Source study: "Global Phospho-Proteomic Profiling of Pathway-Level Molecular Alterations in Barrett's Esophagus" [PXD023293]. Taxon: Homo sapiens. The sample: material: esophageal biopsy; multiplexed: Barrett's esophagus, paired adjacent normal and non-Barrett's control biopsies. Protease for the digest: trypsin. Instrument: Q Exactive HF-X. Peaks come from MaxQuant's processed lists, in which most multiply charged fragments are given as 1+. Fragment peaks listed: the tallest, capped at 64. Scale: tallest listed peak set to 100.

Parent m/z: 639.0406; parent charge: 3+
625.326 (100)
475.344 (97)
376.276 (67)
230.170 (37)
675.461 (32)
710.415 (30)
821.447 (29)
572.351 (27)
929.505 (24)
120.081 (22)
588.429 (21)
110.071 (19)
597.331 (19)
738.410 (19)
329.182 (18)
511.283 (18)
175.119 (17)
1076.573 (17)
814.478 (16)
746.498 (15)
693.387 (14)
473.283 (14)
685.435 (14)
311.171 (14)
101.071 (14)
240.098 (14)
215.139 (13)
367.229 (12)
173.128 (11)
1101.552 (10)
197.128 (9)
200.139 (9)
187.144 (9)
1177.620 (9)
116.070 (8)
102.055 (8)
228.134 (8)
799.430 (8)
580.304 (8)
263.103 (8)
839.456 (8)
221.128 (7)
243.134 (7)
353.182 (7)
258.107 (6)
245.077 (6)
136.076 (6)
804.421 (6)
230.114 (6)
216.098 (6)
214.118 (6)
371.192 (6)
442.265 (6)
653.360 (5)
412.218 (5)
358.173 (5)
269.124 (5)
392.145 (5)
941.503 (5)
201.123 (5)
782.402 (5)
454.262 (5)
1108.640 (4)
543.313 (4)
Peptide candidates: {"ITNLTQQLEQASIVK(+229.16)": "99%"}
Modified residues: a TMT 6/10/11-plex tag on K15; Chemical formula: C81[13C]4H148N21[15N]O27; Monoisotopic mass: 1914.0989 Da; Share of listed intensity explained: 40%; Backbone bonds with an ion: 10 of 14; Protein: Desmoplakin (DSP, P15924); Residues: 1612-1626
Labelled peaks:
625.326 (100) <?>
475.344 (97) <y2>
376.276 (67) <y1>
230.170 (37) <tag ion>
675.461 (32) <y4>
710.415 (30) <?>
821.447 (29) <?>
572.351 (27) <?>
929.505 (24) <?>
120.081 (22) <?>
588.429 (21) <y3>
110.071 (19) <?>
597.331 (19) <?>
738.410 (19) <?>
329.182 (18) <b3>
511.283 (18) <?>
175.119 (17) <?>
1076.573 (17) <?>
814.478 (16) <?>
746.498 (15) <y5>
693.387 (14) <?>
473.283 (14) <?>
685.435 (14) <?>
311.171 (14) <b3-18>
101.071 (14) <Imm-Q>
240.098 (14) <?>
215.139 (13) <b2>
367.229 (12) <?>
173.128 (11) <?>
1101.552 (10) <?>
197.128 (9) <b2-18>
200.139 (9) <?>
187.144 (9) <a2>
1177.620 (9) <?>
116.070 (8) <?>
102.055 (8) <Imm-E>
228.134 (8) <?>
799.430 (8) <b7>
580.304 (8) <?>
263.103 (8) <?>
839.456 (8) <?>
221.128 (7) <?>
243.134 (7) <?>
353.182 (7) <internal QLE-18>
258.107 (6) <?>
245.077 (6) <?>
136.076 (6) <?>
804.421 (6) <?>
230.114 (6) <?>
216.098 (6) <?>
214.118 (6) <?>
371.192 (6) <internal QLE>
442.265 (6) <b4>
653.360 (5) <b6-18>
412.218 (5) <?>
358.173 (5) <internal TQQ>
269.124 (5) <?>
392.145 (5) <?>
941.503 (5) <?>
201.123 (5) <?>
782.402 (5) <b7-17>
454.262 (5) <?>
1108.640 (4) <?>
543.313 (4) <b5>